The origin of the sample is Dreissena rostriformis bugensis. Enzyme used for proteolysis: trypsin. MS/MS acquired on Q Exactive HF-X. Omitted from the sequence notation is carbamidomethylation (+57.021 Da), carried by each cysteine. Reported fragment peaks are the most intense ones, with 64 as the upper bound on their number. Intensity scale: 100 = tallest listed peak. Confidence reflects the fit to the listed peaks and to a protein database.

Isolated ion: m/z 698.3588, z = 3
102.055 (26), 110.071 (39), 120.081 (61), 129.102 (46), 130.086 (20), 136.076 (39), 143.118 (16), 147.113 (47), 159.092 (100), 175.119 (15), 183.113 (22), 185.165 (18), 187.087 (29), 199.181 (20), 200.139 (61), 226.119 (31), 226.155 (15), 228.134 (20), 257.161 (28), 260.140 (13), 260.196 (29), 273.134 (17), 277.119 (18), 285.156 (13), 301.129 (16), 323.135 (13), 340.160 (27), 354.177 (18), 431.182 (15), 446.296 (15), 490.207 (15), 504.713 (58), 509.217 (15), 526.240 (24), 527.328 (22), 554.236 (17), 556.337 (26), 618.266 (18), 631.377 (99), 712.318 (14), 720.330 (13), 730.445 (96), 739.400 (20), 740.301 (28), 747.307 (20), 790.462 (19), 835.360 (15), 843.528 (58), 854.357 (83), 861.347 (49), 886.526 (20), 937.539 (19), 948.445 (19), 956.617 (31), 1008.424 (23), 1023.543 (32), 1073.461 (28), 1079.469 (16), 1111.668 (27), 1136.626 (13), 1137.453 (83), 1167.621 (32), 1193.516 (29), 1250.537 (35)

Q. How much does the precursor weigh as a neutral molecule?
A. A neutral mass of 2092.055 Da follows from (m/z − 1.00728) × 3.

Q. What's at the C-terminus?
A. Lysine, symbol K.

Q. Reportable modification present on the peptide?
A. Yes, it carries oxidation on M4.

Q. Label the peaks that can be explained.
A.
147.11: y1 +K
260.20: y2 +L
446.30: y4 +SV
631.38: y6 +GQ
730.45: y7 +V
843.53: y8 +I
956.62: y9 +I
490.21: b4
618.27: b5 +Q
747.31: b6 +E
861.35: b7 +N
431.18: b7^2
1008.42: b8 +F
504.71: b8^2
1137.45: b9 +E
1250.54: b10 +I
129.10: y1-18
130.09: y1-17
556.34: y5-18
1073.46: b9-64
277.12: int FE
285.16: int VGQ
102.06: E immonium
120.08: F immonium

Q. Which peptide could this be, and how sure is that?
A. RGEM[+15.9949]QENFEIIVGQSVLK, very high

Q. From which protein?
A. Elongation factor EFG domain-containing protein (DPMN_107684, A0A9D4QL98, Dreissena polymorpha), residues 35 to 52.

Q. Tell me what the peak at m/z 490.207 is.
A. That peak, m/z 490.207, is b4: the first 4 residues (RGEM), charge 1+.

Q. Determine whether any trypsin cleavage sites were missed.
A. 1 altogether: after R1.

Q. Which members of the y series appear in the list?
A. y1, y2, y4, y6, y7, y8 and y9.